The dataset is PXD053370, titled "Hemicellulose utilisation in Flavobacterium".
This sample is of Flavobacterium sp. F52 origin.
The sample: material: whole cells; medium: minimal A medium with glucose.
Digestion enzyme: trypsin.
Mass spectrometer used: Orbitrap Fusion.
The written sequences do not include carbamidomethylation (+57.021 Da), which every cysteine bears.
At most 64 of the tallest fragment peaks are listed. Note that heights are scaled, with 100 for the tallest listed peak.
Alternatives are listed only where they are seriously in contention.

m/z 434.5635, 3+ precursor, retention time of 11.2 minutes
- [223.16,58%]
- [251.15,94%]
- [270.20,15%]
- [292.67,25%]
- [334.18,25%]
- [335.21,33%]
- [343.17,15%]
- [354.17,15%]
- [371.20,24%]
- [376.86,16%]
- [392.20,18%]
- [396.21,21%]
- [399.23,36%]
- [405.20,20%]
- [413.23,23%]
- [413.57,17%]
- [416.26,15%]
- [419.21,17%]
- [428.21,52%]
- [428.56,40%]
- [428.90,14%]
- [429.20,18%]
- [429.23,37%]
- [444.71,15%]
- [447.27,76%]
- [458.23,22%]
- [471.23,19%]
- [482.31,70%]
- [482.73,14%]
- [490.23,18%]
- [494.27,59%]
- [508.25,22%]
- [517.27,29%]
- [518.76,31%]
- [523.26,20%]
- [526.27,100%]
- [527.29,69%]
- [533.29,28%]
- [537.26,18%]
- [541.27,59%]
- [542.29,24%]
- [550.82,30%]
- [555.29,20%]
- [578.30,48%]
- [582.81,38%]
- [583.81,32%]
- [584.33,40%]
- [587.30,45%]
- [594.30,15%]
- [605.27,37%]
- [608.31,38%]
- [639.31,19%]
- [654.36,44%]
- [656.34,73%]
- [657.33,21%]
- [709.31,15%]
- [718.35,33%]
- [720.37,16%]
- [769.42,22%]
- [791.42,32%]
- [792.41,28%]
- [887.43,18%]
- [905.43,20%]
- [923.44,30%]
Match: HIPVHIM[Oxidation]SSHK
Reliability: 0.99
Molecular formula: C57H92N18O15S | Precursor error: -1.8 ppm | Measured neutral mass: 1300.669 Da | Order not fixed by the main ion series: P3-V4, S9-H10
Assigned peaks: {"y9++": 526.27, "b2+": 251.15, "b4+": 447.27, "y9-CH4SO++": 494.27, "y5-CH4SO+": 541.27, "a2+": 223.16, "y7++": 428.21, "b10++": 578.30, "b5+": 584.33, "parent-H2O+++": 428.56, "y10++": 582.81, "y5+": 605.27, "y6+": 718.35, "y10-CH4SO++": 550.82, "y9-H2O++": 517.27, "b5++": 292.67, "y3+": 371.20, "parent-CH4SO+++": 413.23, "y4+": 458.23, "y7-H2O++": 419.21}